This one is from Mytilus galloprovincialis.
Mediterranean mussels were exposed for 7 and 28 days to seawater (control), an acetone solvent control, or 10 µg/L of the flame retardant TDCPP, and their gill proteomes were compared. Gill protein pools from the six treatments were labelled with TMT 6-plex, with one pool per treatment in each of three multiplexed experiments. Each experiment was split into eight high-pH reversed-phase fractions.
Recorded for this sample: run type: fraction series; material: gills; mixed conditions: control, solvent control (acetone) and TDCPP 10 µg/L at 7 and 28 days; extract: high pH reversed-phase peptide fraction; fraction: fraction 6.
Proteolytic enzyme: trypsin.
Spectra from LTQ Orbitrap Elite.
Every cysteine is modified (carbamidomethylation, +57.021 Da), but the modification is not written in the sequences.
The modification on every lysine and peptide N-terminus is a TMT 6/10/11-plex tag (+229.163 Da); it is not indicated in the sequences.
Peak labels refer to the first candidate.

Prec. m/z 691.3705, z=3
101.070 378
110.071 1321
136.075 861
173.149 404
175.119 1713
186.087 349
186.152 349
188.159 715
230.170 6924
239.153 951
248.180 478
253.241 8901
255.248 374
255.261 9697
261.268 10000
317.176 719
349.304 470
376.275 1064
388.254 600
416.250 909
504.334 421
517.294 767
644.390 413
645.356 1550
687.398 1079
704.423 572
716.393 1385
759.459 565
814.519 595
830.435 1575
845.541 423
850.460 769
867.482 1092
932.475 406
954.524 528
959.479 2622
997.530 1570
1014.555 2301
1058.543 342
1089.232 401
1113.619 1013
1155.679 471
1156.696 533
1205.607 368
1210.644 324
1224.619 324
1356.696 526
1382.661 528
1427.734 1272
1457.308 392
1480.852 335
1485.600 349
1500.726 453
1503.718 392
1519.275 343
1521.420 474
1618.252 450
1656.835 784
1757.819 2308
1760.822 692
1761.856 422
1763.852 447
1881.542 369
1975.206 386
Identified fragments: {"175.119": "y1", "704.423": "y4", "867.482": "y5", "1014.555": "y6", "1113.619": "y7", "1356.696": "y9", "1427.734": "y10", "1656.835": "y12", "416.250": "b1", "517.294": "b2", "645.356": "b3", "716.393": "b4", "830.435": "b5", "959.479": "b6", "1058.543": "b7", "1205.607": "b8", "687.398": "y4-NH3", "850.460": "y5-NH3", "997.530": "y6-NH3", "388.254": "a1", "101.070": "imm. Q", "136.075": "imm. Y", "230.170": "tag ion"}
Interpretation: WTQANEVFYGKDR
Match confidence: 99%
Modified residues: only the fixed ones; Chemical formula: C89[13C]8H144N22[15N]2O26; Error: +0.2 ppm; Explained intensity: 38%; Backbone bonds with an ion: 10 of 12; Observed mass: 2071.090 Da; Residues whose order the peaks leave open: G10-D12